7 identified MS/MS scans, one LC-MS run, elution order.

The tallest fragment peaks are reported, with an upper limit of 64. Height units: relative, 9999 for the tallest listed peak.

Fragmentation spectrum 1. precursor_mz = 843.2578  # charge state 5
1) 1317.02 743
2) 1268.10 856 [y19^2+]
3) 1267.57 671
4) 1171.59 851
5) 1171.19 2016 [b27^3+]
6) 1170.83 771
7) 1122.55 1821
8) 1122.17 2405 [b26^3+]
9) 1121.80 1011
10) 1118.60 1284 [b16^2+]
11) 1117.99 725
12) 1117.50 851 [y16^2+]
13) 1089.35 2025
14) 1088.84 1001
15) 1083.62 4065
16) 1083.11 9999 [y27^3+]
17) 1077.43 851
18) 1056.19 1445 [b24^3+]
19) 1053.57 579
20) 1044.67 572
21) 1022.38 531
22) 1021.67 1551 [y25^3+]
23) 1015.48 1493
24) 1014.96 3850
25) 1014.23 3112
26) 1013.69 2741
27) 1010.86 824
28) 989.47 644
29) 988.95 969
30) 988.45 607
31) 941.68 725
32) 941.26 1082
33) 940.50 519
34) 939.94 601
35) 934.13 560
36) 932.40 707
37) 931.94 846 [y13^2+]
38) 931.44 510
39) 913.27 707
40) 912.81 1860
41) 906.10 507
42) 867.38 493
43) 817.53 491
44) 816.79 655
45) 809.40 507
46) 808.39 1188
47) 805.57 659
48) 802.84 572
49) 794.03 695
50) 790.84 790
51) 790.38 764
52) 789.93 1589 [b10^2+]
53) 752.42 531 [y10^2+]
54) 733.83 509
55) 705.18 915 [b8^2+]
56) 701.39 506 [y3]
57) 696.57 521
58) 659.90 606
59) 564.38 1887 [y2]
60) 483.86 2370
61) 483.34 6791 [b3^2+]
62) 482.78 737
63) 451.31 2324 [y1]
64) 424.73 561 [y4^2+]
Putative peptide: (+304.21)-LK(+304.21)DPSGSDGLVSNVEEIETEGDREVVFHLK(+304.21) via the M+1 peak [99%]

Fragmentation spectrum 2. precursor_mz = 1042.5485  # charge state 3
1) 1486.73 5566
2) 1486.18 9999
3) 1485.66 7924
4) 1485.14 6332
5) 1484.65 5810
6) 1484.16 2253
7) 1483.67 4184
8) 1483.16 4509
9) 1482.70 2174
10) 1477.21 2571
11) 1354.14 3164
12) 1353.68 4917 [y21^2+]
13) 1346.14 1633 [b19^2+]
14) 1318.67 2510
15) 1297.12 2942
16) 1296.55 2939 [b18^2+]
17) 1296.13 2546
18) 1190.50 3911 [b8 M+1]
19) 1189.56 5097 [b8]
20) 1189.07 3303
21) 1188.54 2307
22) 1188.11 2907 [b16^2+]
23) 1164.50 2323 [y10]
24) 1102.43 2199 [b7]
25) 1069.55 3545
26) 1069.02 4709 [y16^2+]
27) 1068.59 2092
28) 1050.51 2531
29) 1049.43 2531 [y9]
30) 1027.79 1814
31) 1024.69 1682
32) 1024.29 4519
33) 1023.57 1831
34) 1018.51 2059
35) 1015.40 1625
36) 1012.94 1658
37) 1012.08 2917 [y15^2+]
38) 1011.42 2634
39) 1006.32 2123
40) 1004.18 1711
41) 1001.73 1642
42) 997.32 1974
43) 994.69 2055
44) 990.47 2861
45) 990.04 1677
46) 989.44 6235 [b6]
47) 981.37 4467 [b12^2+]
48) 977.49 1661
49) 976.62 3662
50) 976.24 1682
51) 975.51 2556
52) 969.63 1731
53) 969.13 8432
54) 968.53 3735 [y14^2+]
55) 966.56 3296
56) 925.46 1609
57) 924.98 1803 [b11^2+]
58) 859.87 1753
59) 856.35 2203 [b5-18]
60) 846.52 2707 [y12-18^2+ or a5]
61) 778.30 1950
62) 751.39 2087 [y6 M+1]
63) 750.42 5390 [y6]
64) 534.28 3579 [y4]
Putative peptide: (+304.21)-DGFSYDLSPEK(+304.21)IDLADTDVIFR via the M+1 peak [90%]

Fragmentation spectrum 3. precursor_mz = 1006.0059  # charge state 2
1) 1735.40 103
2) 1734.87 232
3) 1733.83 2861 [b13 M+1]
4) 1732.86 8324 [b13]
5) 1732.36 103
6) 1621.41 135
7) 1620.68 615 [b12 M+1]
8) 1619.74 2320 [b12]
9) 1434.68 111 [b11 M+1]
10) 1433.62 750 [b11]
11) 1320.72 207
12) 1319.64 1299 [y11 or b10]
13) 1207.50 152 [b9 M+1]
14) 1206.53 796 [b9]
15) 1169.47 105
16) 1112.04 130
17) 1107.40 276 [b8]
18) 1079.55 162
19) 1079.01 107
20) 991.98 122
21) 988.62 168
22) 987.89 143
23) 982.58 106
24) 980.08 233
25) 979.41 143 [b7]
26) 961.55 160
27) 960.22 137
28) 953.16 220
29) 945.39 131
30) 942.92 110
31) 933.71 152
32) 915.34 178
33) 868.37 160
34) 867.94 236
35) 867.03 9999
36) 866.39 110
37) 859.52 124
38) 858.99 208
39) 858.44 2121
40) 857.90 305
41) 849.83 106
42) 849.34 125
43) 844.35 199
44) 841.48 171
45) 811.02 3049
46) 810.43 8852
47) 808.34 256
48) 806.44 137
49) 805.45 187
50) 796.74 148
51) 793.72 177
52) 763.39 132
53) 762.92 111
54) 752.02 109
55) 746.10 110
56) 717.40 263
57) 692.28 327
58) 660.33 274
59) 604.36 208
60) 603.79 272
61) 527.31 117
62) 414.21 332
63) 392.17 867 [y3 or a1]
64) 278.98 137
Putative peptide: (+304.21)-DGSQASEQVLNWLPY [98%]

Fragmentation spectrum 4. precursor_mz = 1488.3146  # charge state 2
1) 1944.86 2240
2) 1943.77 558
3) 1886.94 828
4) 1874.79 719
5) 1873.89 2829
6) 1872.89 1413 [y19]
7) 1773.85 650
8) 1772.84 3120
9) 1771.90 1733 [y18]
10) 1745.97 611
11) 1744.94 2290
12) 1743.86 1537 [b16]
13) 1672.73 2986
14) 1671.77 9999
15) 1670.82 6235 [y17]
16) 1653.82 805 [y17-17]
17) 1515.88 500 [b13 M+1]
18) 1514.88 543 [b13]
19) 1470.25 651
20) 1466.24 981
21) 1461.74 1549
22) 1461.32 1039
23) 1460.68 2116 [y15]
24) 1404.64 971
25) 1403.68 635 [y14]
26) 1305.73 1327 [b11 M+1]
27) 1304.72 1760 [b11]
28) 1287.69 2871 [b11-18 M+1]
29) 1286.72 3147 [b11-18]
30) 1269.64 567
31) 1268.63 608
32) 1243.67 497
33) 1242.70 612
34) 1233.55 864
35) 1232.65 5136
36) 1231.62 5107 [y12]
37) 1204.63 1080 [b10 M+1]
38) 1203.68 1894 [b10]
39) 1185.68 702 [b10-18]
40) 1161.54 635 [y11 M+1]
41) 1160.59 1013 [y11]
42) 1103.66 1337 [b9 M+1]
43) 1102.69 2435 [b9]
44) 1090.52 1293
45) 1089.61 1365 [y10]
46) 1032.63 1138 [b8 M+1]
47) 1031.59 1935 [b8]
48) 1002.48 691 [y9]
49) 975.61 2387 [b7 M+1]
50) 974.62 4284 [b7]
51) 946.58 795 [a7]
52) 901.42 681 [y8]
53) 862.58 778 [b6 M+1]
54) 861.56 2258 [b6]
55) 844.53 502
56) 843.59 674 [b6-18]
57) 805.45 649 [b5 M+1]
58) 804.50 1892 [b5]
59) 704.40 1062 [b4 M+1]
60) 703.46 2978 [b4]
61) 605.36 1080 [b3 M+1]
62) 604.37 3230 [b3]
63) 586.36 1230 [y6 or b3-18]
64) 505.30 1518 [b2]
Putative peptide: (+304.21)-TVVVTGIGATTPLGGDAASTWEGLLAGR via the M+1 peak [99%]

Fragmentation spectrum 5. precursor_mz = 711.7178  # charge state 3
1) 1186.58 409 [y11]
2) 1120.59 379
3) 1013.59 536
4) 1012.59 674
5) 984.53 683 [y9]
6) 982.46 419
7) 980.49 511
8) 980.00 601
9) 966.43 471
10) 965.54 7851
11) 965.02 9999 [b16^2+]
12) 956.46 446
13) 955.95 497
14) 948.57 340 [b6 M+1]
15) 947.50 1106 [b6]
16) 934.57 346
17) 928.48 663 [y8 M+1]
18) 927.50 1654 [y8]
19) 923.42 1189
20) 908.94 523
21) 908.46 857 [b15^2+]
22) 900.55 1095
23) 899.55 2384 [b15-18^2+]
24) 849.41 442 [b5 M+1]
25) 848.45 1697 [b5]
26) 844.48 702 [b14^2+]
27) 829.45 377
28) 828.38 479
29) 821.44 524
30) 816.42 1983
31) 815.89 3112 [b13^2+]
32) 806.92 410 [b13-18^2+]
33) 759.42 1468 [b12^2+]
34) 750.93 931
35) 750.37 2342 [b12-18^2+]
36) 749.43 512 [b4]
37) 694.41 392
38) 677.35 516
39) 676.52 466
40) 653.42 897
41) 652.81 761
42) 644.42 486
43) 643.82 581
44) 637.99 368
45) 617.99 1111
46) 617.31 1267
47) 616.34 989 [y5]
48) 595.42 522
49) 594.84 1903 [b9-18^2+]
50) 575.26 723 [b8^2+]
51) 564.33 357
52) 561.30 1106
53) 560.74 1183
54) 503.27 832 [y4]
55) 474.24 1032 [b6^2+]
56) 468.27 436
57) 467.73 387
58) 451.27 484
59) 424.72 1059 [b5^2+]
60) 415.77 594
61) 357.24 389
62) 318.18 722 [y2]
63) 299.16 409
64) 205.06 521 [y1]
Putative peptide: (+304.21)-LDDTVVDSGPTLIGQIW [90%]

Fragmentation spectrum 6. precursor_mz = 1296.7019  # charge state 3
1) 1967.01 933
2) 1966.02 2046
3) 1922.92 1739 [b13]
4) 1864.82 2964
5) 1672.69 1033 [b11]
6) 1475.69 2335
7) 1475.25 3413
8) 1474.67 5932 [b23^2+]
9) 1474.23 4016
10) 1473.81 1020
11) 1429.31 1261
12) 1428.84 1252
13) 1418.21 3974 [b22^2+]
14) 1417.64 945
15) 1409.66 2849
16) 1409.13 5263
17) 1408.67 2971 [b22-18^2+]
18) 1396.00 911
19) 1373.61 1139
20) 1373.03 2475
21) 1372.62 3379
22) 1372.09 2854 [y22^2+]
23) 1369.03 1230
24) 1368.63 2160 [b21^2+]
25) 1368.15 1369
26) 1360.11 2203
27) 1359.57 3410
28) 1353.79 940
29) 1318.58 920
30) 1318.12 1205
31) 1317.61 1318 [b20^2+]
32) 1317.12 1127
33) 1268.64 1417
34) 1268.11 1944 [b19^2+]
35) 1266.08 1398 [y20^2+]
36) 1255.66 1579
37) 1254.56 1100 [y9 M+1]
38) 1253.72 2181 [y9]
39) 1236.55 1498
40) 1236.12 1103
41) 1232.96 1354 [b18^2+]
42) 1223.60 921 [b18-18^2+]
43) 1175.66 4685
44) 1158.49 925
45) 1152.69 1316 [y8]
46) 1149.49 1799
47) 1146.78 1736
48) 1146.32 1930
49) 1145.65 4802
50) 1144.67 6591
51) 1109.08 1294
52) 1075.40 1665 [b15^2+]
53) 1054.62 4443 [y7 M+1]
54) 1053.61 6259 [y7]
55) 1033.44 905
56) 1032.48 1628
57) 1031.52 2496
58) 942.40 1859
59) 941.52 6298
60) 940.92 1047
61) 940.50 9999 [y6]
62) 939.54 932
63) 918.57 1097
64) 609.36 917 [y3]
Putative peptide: (+304.21)-ELAN(+0.98)WLIPDWELHPESVEAVTVLPSFASK(+304.21) via the M+1 peak [85%]; or (+304.21)-ELANWLIPDWELHPESVEAVTVLPSFASK(+304.21) via the M+2 peak [5%]

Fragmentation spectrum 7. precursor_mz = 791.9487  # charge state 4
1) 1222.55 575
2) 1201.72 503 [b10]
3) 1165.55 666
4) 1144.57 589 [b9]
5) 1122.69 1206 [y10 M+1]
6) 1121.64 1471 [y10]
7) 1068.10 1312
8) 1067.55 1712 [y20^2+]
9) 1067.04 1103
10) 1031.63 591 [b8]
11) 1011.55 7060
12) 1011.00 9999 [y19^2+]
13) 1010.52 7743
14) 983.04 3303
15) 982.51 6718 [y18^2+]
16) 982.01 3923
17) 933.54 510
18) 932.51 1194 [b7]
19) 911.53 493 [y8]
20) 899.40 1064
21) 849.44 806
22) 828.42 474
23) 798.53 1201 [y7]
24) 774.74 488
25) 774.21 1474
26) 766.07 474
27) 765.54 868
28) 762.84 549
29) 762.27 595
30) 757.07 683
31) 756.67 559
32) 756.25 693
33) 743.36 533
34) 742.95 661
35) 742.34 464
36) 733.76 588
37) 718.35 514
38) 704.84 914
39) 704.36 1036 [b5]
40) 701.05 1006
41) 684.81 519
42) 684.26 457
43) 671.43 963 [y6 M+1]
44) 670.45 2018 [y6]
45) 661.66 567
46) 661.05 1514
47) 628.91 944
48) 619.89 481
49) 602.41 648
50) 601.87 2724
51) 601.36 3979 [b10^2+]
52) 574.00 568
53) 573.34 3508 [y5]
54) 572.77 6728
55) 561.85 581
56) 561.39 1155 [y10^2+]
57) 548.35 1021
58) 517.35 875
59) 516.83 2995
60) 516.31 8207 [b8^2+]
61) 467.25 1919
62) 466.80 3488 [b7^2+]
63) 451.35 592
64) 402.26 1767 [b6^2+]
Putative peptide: (+304.21)-AVASAVEVLGPDAVADC(+57.02)LPLLQPLALTR via the M+1 peak [90%]

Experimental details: Source species: Streptomyces formicae. Experimental condition: material: whole-cell biomass; medium: SFM agar; time: 5 days growth. The proteins were cleaved with trypsin. Peptides were fragmented with CID and the spectra were recorded on Orbitrap Eclipse. Fragment tolerance: 0.5 m/z.